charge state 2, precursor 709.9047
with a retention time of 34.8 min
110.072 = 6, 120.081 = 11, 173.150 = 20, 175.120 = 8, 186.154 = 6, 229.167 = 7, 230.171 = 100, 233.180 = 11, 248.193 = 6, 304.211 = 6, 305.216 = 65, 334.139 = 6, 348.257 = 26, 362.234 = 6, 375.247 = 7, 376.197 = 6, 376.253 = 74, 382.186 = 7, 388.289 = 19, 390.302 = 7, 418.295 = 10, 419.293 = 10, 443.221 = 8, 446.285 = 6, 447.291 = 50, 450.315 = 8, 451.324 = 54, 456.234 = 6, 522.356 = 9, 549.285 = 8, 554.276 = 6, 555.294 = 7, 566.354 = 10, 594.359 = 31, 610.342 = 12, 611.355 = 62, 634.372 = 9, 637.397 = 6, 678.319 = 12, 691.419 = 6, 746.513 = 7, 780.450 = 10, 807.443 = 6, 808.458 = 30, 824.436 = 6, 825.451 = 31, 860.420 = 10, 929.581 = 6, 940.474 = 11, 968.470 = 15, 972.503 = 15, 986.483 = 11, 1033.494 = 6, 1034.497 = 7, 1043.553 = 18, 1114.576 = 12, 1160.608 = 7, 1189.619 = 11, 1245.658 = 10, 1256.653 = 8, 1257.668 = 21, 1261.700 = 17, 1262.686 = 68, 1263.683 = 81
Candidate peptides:
1. [TMTpro]-AAFDVC[Carbamidomethyl]K[TMTpro] - 98%
Formula: C51[13C]14H105N11[15N]4O17S | Calculated mass: 1417.7885 Da | Share of listed intensity explained: 42% | Bond coverage: 5 of 6 | Neutral mass: 1417.795 Da | Residues whose order the peaks leave open: D4-V5
Identified fragments:
b1: 376.253
cleaved tag: 305.216
y2: 611.355
y1: 451.324
b2: 447.291
y4: 825.451
b3: 594.359
b5: 808.458
a1: 348.257
y6: 1043.553
y5: 972.503
imm(F): 120.081
a2: 419.293
y4-H2O: 807.443
int. AFD: 334.139

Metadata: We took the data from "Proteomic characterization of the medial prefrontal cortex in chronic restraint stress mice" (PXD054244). The sample was prepared from Mus musculus. Proteolysis was carried out with trypsin. The experiment used Orbitrap Fusion Lumos as its mass spectrometer.